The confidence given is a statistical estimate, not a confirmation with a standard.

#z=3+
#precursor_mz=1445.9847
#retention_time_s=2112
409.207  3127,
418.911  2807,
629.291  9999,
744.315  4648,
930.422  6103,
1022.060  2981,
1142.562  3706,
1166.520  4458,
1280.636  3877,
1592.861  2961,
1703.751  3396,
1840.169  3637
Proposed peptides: {"DGQSVEGSIHGVSGSGFTQMFEIDYQNGEHIVSVDGYFDK": "60%"}
Precursor neutral mass: 4334.932 Da
Peaks accounted for:
- y3, 409.207
- y5, 629.291
- y6, 744.315
- y8, 930.422
- y10, 1142.562
- b12, 1166.520
- b32++, 1703.751

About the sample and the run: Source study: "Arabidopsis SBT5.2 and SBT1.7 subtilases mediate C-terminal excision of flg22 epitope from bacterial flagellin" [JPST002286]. Conditions of this sample: organism: Arabidopsis thaliana; strain: Columbia; material: native 2D gel piece of submerged culture medium; genotype: wild type; medium: B5 liquid medium with 1% sucrose; extract: in-gel Lys-C/trypsin digest. Enzyme used for proteolysis: trypsin. Run on Q Exactive, fragmented with HCD.